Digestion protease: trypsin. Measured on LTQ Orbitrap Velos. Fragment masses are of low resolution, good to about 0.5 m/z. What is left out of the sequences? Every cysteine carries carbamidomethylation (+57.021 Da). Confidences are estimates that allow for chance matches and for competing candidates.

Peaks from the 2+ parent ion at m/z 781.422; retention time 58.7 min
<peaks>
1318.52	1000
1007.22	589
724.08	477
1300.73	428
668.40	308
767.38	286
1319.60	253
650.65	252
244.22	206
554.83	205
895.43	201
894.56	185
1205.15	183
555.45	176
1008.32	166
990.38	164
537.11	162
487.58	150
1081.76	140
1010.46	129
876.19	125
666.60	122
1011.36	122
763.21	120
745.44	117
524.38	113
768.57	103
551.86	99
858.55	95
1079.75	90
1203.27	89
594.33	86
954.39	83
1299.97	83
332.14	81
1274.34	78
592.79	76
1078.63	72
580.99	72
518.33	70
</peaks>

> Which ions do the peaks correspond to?
y2 = 244.22 | y5 = 555.45 | y6 = 668.40 | y7 = 767.38 | y8 = 895.43 | y9 = 1010.46 | y10 = 1081.76 | y13^2 = 724.08 | b5 = 551.86 | b9 = 1007.22 | b12 = 1318.52 | y5-H2O = 537.11 | b3-H2O = 332.14 | b8-H2O = 876.19 | b9-NH3 = 990.38 | b12-H2O = 1300.73 | y7 M+1 = 768.57 | b9 M+1 = 1008.32 | b12 M+1 = 1319.60

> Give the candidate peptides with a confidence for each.
DFSMADKVLPTIPK
ID confidence: 99%
Not ruled out: nothing close

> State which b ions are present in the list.
b5, b9 and b12.